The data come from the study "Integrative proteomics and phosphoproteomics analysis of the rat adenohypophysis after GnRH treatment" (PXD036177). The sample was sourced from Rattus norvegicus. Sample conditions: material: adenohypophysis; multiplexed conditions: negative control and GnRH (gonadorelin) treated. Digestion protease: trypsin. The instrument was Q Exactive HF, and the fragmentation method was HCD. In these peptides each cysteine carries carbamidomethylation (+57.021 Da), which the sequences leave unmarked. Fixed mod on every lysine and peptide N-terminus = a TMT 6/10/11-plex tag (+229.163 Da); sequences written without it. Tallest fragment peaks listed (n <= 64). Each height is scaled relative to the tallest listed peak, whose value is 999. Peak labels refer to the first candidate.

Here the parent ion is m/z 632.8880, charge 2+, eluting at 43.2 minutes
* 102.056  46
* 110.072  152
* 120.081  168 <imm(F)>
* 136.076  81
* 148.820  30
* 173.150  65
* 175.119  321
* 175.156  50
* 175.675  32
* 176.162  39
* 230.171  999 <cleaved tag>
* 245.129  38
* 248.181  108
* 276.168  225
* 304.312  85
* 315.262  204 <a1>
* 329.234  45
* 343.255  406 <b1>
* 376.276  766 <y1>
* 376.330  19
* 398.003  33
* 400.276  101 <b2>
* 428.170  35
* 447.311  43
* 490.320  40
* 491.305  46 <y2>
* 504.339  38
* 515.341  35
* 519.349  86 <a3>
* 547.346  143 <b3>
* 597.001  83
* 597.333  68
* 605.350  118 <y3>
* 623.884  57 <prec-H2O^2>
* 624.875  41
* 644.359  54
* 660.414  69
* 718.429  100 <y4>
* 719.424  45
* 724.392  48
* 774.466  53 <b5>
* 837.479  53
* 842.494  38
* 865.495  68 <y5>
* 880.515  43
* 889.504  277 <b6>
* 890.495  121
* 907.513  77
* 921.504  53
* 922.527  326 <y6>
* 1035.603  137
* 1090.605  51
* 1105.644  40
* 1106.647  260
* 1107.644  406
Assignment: IGFLNDK
ID confidence: 99%
Modified residues: only the fixed ones
Chemical formula: C53[13C]8H99N11[15N]2O15
Calculated monoisotopic mass: 1263.7593 Da
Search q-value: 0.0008
Protein's organism: Rattus norvegicus
Residues whose order the peaks leave open: none